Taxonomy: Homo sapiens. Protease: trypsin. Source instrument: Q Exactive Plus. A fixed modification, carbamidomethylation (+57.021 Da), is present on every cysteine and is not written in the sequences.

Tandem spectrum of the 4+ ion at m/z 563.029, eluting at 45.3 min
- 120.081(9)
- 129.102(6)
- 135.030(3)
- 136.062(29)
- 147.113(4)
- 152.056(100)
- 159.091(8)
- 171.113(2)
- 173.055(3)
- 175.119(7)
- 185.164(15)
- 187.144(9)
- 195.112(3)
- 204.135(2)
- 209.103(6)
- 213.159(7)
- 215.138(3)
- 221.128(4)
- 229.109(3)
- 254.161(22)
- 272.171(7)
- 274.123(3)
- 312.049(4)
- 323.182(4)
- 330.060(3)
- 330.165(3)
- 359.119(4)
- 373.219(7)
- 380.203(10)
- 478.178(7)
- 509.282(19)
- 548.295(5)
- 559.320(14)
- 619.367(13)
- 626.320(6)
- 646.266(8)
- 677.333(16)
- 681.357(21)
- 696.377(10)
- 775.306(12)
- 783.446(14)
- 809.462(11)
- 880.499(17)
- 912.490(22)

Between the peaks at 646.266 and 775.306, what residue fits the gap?
Delta = 129.040; match: glutamate (E) (residue mass 129.043).

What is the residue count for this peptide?
Residues: 20.

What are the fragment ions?
254.161  b2
681.357  y12++
509.282  y9++
880.499  y8
677.333  b7-H3PO4
559.320  y5
775.306  b7
809.462  y7
696.377  y6
380.203  b4-H3PO4
646.266  b6
159.091  immonium W
478.178  b4
175.119  y1
373.219  y3
272.171  y2
209.103  internal HA
548.295  b6-H3PO4
323.182  b3-H3PO4
171.113  internal LG

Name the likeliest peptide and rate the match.
RPS(+79.97)GPAELGTWHALHSVTPR (prob. 99%)

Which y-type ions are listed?
y1, y2, y3, y5, y6, y7, y8, y9 and y12.

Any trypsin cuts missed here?
None were missed.